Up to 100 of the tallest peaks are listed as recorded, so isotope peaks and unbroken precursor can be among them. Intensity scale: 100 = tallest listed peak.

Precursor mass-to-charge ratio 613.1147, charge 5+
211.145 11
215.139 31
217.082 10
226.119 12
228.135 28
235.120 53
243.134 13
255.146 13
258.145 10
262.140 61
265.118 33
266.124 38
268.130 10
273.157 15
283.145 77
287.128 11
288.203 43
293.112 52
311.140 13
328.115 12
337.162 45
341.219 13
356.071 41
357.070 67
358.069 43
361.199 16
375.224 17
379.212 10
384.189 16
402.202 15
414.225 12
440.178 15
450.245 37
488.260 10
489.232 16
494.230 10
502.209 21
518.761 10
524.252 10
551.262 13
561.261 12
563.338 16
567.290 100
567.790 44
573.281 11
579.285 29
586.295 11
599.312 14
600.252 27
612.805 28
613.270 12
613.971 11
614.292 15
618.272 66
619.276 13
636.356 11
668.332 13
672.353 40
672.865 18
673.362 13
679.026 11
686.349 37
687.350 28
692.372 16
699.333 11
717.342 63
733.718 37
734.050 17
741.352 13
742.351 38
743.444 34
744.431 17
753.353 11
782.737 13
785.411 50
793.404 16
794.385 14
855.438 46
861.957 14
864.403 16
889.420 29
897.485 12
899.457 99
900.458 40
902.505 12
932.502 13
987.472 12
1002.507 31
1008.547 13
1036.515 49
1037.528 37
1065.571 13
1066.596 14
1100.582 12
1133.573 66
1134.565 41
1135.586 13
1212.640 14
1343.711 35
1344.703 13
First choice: (+57.02)-SKESEVFYELAHQLPLPHNVSSHLDK - moderate
Precursor neutral mass: 3060.537 Da
Annotation:
b2-H2O: 255.146
y2: 262.140
b2: 273.157
internal AHQ: 337.162
y3: 375.224
internal HQL: 379.212
b3-H2O: 384.189
b3: 402.202
internal LAHQ: 450.245
b4: 489.232
y9²⁺: 518.761
y10²⁺: 567.290
y10²⁺ iso1: 567.790
y5: 599.312
b5: 618.272
b5 iso1: 619.276
y6-H2O: 668.332
y12²⁺: 672.353
y18³⁺: 679.026
y6: 686.349
y6 iso1: 687.350
b6-H2O: 699.333
b6: 717.342
y7: 785.411
b13-H2O²⁺: 794.385
b7: 864.403
y8: 899.457
y8 iso1: 900.458
y9: 1036.515
y10: 1133.573
y12: 1343.711
y12 iso1: 1344.703

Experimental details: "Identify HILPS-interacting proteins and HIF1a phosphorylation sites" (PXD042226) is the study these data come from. The sample was prepared from Homo sapiens. Recorded for this sample: material: in vitro kinase reaction (recombinant GST-HIF1a); treatment: kinase: PLK1 K82R (kinase-dead control). The proteins were cleaved with trypsin. The instrument in this experiment was Q Exactive; ions were fragmented by HCD.